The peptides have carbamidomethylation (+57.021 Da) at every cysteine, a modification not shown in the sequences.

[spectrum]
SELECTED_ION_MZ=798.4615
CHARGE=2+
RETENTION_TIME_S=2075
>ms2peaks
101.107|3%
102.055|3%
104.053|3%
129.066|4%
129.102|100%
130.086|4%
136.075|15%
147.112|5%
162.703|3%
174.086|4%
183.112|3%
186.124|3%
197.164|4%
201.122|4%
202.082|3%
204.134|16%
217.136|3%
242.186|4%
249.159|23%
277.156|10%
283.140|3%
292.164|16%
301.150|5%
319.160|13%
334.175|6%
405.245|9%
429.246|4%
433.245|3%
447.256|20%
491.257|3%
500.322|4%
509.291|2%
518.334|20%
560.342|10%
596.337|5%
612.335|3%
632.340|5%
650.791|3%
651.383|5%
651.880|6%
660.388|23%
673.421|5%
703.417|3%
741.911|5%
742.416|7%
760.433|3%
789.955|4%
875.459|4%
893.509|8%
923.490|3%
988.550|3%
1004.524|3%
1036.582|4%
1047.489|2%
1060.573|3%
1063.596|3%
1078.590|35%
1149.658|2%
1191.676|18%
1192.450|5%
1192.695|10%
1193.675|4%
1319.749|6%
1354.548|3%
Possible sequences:
1. IYKIGQGYLIKDGK [99%]
Modifications: none | Chemical formula: C75H122N18O20 | Calculated monoisotopic mass: 1594.9083 Da | Mass error: +0.1 ppm | Explained intensity: 83% | Backbone bonds with an ion: 12 of 13 | Precursor neutral mass: 1594.908 Da
Labelled peaks:
- y1, 147.112
- y2, 204.134
- y3, 319.160
- y4, 447.256
- y5, 560.342
- y6, 673.421
- y8, 893.509
- y10, 1078.590
- y11, 1191.676
- y11²⁺, 596.337
- y12, 1319.749
- y12²⁺, 660.388
- y13²⁺, 741.911
- b2, 277.156
- b3, 405.245
- b4, 518.334
- b6, 703.417
- b7, 760.433
- b8, 923.490
- b9, 1036.582
- b10, 1149.658
- y1-H2O, 129.102
- y1-NH3, 130.086
- y2-H2O, 186.124
- y3-H2O, 301.150
- y4-H2O, 429.246
- y9-NH3, 1004.524
- y10-H2O, 1060.573
- y12-H2O²⁺, 651.383
- y12-NH3²⁺, 651.880
- b4-H2O, 500.322
- b7-H2O, 742.416
- a2, 249.159
- prec-NH3²⁺, 789.955
- KI internal, 242.186
- YK internal, 292.164
- GYL internal, 334.175
- Imm-K, 101.107
- Imm-Y, 136.075

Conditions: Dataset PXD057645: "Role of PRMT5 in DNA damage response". The sample was sourced from Homo sapiens. Experimental condition: treatment: untreated. Proteins were proteolysed with trypsin. Spectra from Orbitrap Exploris 240, fragmentation method HCD.